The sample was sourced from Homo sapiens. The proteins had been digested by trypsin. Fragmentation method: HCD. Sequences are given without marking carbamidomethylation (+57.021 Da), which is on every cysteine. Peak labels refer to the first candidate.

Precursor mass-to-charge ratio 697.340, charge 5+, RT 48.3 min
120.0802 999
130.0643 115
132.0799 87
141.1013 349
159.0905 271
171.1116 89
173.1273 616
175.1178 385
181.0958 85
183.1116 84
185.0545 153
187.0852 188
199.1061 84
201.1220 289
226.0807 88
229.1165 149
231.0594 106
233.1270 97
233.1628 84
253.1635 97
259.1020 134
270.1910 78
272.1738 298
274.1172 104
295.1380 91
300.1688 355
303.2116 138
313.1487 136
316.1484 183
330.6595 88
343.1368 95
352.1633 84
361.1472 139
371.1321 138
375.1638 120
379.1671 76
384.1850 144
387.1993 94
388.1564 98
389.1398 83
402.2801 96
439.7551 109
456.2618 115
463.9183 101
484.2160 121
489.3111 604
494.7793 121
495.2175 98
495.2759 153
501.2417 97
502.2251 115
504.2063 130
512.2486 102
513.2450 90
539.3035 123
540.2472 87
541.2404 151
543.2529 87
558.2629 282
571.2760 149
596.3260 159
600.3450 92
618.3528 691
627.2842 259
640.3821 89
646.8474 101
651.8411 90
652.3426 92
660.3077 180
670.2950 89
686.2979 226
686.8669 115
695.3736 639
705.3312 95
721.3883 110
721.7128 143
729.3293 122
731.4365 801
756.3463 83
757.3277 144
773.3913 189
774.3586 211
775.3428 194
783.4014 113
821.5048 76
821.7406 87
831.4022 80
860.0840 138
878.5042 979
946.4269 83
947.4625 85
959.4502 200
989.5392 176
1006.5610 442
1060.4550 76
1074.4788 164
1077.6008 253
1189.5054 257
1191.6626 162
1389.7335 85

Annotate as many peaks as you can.
175.1178 y1, 303.2116 y2, 402.2801 y3, 489.3111 y4, 618.3528 y5, 731.4365 y6, 878.5042 y7, 439.7551 y7++, 1006.5610 y8, 1077.6008 y9, 539.3035 y9++, 596.3260 y10++, 646.8474 y11++, 1389.7335 y12, 695.3736 y12++, 463.9183 y12+++, 783.4014 y20+++, 821.7406 y21+++, 860.0840 y22+++, 300.1688 b2, 387.1993 b3, 501.2417 b4, 558.2629 b5, 705.3312 b6, 600.3450 y5-H2O, 989.5392 y8-NH3, 494.7793 y8-H2O++, 495.2759 y8-NH3++, 686.8669 y12-NH3++, 484.2160 b4-NH3, 541.2404 b5-NH3, 774.3586 b7-H2O, 775.3428 b7-NH3, 272.1738 a2, 171.1116 internal-PT-CO, 173.1273 internal-SL-CO, 181.0958 internal-PT-H2O, 183.1116 internal-SL-H2O, 199.1061 internal-PT, 201.1220 internal-SL, 229.1165 internal-LD, 231.0594 internal-DD, 259.1020 internal-SNG, 270.1910 internal-LR, 274.1172 internal-WS, 295.1380 internal-PTN-H2O, 313.1487 internal-PTN, 316.1484 internal-SLD, 375.1638 internal-PYN, 384.1850 internal-PTNA, 388.1564 internal-WSN, 504.2063 internal-PYNE, 120.0802 F immonium, 159.0905 W immonium

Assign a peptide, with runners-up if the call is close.
LWSNGFSLDDGELRPYNEPTNAQFLESVKR [0.99]

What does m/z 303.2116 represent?
The signal at m/z 303.2116 corresponds to y2, namely the last 2 residues (KR), charge 1+.

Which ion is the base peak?
m/z 120.0802 is identified as F immonium, representing the immonium ion of phenylalanine.